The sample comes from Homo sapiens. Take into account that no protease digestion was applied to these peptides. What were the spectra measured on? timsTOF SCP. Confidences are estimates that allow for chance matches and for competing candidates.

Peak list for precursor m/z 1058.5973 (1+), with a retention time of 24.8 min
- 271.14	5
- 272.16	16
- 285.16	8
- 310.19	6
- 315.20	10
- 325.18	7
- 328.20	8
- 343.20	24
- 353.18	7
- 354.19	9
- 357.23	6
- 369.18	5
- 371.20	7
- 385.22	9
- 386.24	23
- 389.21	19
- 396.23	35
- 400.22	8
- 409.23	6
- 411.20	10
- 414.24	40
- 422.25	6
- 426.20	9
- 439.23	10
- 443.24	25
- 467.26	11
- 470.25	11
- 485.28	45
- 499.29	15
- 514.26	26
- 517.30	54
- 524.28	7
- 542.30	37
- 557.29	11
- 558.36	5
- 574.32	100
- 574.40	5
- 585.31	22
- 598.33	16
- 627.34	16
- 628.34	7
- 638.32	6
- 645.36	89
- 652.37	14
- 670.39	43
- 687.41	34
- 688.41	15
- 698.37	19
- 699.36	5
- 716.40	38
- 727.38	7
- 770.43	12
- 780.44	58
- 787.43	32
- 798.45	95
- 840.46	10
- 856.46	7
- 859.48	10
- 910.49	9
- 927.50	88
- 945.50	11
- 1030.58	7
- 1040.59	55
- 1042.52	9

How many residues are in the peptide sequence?
Number of residues: 11.

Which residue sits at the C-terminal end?
Leucine or isoleucine (L/I)

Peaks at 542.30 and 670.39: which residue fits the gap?
It works out to 128.09, which fits lysine (K) (residue mass 128.09).

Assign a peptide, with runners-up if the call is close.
{"SLAAAAGKQEL": "99%"}

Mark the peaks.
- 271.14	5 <internal-AAAG>
- 272.16	16 <b3>
- 285.16	8 <internal-AAAA>
- 310.19	6 <n/a>
- 315.20	10 <a4>
- 325.18	7 <n/a>
- 328.20	8 <internal-AAGK>
- 343.20	24 <b4>
- 353.18	7 <n/a>
- 354.19	9 <n/a>
- 357.23	6 <n/a>
- 369.18	5 <n/a>
- 371.20	7 <y3-H2O>
- 385.22	9 <internal-AGKQ>
- 386.24	23 <a5>
- 389.21	19 <y3>
- 396.23	35 <b5-H2O>
- 400.22	8 <n/a>
- 409.23	6 <n/a>
- 411.20	10 <n/a>
- 414.24	40 <b5>
- 422.25	6 <n/a>
- 426.20	9 <n/a>
- 439.23	10 <n/a>
- 443.24	25 <n/a>
- 467.26	11 <b6-H2O>
- 470.25	11 <n/a>
- 485.28	45 <b6>
- 499.29	15 <y4-H2O>
- 514.26	26 <n/a>
- 517.30	54 <y4>
- 524.28	7 <b7-H2O>
- 542.30	37 <b7>
- 557.29	11 <y5-NH3>
- 558.36	5 <n/a>
- 574.32	100 <y5>
- 574.40	5 <n/a>
- 585.31	22 <n/a>
- 598.33	16 <n/a>
- 627.34	16 <y6-H2O>
- 628.34	7 <y6-NH3>
- 638.32	6 <n/a>
- 645.36	89 <y6>
- 652.37	14 <b8-H2O>
- 670.39	43 <b8>
- 687.41	34 <n/a>
- 688.41	15 <n/a>
- 698.37	19 <y7-H2O>
- 699.36	5 <y7-NH3>
- 716.40	38 <y7>
- 727.38	7 <n/a>
- 770.43	12 <n/a>
- 780.44	58 <b9-H2O>
- 787.43	32 <y8>
- 798.45	95 <b9>
- 840.46	10 <y9-H2O>
- 856.46	7 <n/a>
- 859.48	10 <n/a>
- 910.49	9 <n/a>
- 927.50	88 <b10>
- 945.50	11 <n/a>
- 1030.58	7 <n/a>
- 1040.59	55 <parent-H2O>
- 1042.52	9 <n/a>

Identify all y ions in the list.
y3, y4, y5, y6, y7 and y8.

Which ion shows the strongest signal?
The m/z 574.32 peak is y5, meaning the last 5 residues (GKQEL), charge 1+.

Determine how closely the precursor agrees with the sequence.
The deviation from the calculated m/z of 1058.5840 is +12.5 ppm.